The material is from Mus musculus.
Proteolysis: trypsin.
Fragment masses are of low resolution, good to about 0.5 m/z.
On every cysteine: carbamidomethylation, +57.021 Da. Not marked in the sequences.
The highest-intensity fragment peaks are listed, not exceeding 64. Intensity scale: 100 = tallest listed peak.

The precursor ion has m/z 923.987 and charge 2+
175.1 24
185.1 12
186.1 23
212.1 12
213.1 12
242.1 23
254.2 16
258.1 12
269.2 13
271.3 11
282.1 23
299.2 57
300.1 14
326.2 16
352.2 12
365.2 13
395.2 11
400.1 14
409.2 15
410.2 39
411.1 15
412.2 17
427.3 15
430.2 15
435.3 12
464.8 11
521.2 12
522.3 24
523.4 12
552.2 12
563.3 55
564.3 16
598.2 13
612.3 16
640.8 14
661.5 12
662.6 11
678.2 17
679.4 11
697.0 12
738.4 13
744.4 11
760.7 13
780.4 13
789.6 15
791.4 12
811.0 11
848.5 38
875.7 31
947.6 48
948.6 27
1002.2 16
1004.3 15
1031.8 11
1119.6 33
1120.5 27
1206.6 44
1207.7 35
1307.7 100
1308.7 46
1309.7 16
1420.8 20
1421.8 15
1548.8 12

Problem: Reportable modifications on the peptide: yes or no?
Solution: No, none.

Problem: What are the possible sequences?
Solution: QGLQLTSGDVGIDQFLR (99%)

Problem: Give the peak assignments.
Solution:
175.1: y1
186.1: b2
271.3: a3 or y2-NH3
282.1: b3-NH3
299.2: b3
409.2: b4-H2O
410.2: b4-NH3
427.3: b4
435.3: y3
522.3: b5-H2O
563.3: y4
564.3: y4 M+1
791.4: y6
848.5: y7
947.6: y8
948.6: y8 M+1
1119.6: y10
1120.5: y10 M+1
1206.6: y11
1207.7: y11 M+1
1307.7: y12
1308.7: y12 M+1
1420.8: y13
1421.8: y13 M+1
1548.8: y14

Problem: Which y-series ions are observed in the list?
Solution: y1, y3, y4, y6, y7, y8, y10, y11, y12, y13 and y14.

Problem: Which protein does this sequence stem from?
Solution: Zinc finger protein 280D (Znf280d, Q68FE8), residues 878 to 894 (other genes whose proteins hold it: 1).